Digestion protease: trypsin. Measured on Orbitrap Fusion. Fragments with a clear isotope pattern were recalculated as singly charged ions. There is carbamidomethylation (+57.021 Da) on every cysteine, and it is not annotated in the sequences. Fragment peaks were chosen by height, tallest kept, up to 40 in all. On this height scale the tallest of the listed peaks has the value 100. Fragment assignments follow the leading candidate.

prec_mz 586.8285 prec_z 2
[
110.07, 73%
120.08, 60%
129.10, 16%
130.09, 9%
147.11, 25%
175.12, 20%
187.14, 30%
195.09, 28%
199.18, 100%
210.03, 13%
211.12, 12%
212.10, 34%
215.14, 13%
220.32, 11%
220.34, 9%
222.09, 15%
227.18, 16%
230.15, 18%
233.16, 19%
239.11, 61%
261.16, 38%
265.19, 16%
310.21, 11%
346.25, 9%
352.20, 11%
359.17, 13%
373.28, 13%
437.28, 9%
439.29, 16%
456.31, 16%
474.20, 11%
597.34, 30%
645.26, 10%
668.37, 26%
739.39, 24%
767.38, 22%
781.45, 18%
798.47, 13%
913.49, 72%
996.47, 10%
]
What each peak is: 175.12: y1 +R, 668.37: y6, 781.45: y7 +I, 261.16: b2 +LF, 233.16: a2, 120.08: imm. F
Proposed peptides:
1) LFMIAPPVER 0.99
Mods: none
Molecular formula: C55H89N13O13S
Share of listed intensity explained: 19%
Precursor neutral mass: 1171.642 Da